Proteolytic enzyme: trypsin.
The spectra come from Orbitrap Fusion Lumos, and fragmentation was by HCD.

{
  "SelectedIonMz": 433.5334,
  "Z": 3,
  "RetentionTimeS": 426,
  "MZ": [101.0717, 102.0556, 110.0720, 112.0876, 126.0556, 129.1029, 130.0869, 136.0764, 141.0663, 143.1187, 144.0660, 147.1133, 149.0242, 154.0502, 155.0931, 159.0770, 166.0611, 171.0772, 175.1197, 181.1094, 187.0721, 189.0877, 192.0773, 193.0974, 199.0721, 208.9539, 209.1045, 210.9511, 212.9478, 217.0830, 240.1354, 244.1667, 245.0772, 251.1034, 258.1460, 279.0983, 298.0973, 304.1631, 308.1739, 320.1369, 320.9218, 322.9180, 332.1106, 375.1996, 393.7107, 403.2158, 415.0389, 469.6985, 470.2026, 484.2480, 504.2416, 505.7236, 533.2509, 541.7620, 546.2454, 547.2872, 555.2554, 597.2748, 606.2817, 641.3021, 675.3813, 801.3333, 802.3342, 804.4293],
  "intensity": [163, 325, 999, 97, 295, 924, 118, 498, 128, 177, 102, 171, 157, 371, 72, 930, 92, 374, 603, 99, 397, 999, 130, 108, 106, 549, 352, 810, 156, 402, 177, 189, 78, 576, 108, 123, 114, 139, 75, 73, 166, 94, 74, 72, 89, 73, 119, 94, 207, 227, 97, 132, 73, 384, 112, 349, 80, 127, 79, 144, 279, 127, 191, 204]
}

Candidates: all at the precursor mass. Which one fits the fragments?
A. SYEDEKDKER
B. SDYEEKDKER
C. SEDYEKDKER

(C)
b and y ions matched in the spectrum: 7 for A, 6 for B and 10 for C.

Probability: 0.99
Marked peaks: 102.0556: imm. E, 112.0876: imm. R-17, 136.0764: imm. Y, 175.1197: y1, 189.0877: a2, 199.0721: b2-18, 217.0830: b2, 304.1631: y2, 332.1106: b3, 393.7107: y6-18^2, 484.2480: y7^2, 533.2509: y8-17^2, 541.7620: y8^2, 547.2872: y4, 597.2748: y9-18^2, 606.2817: y9^2, 675.3813: y5, 804.4293: y6